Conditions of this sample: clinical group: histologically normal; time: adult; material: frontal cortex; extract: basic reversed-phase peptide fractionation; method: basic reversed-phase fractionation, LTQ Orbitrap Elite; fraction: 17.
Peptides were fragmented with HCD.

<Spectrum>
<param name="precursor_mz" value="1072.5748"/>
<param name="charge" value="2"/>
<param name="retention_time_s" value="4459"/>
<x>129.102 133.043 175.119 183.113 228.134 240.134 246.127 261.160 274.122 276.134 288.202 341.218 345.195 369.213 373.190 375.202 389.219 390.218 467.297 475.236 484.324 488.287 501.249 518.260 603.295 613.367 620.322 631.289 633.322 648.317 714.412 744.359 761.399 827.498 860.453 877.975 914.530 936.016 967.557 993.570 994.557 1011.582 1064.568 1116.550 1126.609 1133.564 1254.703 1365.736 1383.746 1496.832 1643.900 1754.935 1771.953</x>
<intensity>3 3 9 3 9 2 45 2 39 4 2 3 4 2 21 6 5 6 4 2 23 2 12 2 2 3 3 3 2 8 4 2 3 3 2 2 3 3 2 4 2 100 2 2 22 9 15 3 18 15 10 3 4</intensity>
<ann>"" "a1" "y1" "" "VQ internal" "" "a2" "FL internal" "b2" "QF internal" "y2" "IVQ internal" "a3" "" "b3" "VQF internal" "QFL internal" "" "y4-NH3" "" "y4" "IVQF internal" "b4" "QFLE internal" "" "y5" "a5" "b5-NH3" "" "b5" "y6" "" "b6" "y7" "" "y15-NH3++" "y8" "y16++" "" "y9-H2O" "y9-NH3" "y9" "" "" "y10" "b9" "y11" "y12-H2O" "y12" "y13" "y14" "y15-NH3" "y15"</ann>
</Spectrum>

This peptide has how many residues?
18 amino acid residues.

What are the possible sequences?
C(cam)IVQFLEKDPSLTEPVIR
P(correct): 0.99
Close rivals: -

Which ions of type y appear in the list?
y1, y2, y4, y5, y6, y7, y8, y9, y10, y11, y12, y13, y14, y15 and y16.